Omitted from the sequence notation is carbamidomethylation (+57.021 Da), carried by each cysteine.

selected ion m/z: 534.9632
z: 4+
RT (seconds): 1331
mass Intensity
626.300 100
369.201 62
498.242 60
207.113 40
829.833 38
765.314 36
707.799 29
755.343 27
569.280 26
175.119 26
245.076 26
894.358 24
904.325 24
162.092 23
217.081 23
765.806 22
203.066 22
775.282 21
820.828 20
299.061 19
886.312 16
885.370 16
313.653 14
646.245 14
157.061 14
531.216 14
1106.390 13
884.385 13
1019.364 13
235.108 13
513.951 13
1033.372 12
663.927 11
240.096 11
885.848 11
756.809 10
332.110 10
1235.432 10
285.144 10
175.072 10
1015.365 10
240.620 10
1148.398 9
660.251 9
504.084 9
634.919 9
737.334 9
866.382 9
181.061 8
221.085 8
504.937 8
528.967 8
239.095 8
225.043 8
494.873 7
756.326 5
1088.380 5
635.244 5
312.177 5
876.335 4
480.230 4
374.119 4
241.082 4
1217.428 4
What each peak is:
int(SD-28): 175.072
y1: 175.119
int(SD): 203.066
a2: 207.113
int(DE-28): 217.081
b2: 235.108
y4-18^2: 240.620
int(DE): 245.076
y5^2: 285.144
y2: 312.177
y6^2: 313.653
int(SDE): 332.110
y3: 369.201
int(DEE): 374.119
y4-18: 480.230
y4: 498.242
y5: 569.280
y6: 626.300
y17^3: 634.919
y18^3: 663.927
y13^2: 707.799
y7-18: 737.334
y7: 755.343
y14^2: 765.314
y15-18^2: 820.828
y15^2: 829.833
y8-18: 866.382
y8: 884.385
y16-17^2: 885.848
y16^2: 894.358
b17-18^2: 904.325
Interpretation: FSDEEDGRDSDEEGAEGHR, 0.99
PTMs: none
Formula: C83H121N27O40
Calculated mass: 2135.8264 Da
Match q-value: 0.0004
Taxon: Homo sapiens
Order not fixed by the main ion series: G7-D11

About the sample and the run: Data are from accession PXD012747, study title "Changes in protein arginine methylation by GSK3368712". Sampled organism(s): Homo sapiens. Urea lysis, reduction, alkylation, trypsin digestion, C18 desalting; immunoaffinity enrichment (MethylScan) with mono-methyl, asymmetric and symmetric dimethyl arginine motif antibodies; STAGE tip cleanup, secondary trypsin digest; label-free LC-MS/MS on Orbitrap Fusion Lumos. The peptides result from digestion with trypsin. The technique used to fragment the peptides was HCD.